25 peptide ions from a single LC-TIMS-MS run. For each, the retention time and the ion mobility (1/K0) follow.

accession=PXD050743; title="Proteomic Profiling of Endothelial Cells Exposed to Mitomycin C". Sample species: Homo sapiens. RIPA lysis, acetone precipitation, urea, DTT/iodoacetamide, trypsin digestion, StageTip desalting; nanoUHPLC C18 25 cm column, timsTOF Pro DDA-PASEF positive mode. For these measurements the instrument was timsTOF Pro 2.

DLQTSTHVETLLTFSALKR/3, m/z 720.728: 47.5 min, 1/K0 0.970
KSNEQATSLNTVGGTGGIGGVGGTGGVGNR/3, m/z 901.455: 23.0 min, 1/K0 1.017
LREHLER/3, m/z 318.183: 6.3 min, 1/K0 0.693
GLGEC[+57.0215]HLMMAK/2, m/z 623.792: 18.7 min, 1/K0 0.941
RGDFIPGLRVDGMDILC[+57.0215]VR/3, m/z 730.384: 53.5 min, 1/K0 0.953
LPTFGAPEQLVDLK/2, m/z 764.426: 51.7 min, 1/K0 1.029
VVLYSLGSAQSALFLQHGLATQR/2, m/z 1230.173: 53.1 min, 1/K0 1.440
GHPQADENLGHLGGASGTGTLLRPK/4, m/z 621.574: 22.1 min, 1/K0 0.918
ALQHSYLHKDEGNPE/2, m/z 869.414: 8.5 min, 1/K0 1.074
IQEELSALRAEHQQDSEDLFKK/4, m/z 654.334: 26.4 min, 1/K0 0.865
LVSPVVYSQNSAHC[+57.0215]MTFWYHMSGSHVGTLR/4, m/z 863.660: 45.6 min, 1/K0 1.037
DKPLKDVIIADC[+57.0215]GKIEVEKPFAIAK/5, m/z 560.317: 39.7 min, 1/K0 0.900
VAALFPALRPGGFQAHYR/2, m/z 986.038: 40.7 min, 1/K0 1.218
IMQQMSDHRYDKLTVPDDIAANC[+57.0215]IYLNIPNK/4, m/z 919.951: 46.3 min, 1/K0 1.086
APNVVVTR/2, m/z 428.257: 11.6 min, 1/K0 0.764
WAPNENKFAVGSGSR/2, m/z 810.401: 18.3 min, 1/K0 1.020
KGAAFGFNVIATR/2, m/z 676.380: 33.8 min, 1/K0 0.992
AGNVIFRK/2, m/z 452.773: 10.6 min, 1/K0 0.790
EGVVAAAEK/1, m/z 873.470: 7.3 min, 1/K0 1.069
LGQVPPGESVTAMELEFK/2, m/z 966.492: 47.4 min, 1/K0 1.162
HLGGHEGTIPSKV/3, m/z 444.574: 11.1 min, 1/K0 0.764
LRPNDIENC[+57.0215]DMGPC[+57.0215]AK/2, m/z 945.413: 17.6 min, 1/K0 1.093
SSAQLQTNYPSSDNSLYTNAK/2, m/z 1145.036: 22.3 min, 1/K0 1.259
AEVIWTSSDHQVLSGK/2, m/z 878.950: 26.2 min, 1/K0 1.100
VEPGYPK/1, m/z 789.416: 12.9 min, 1/K0 1.069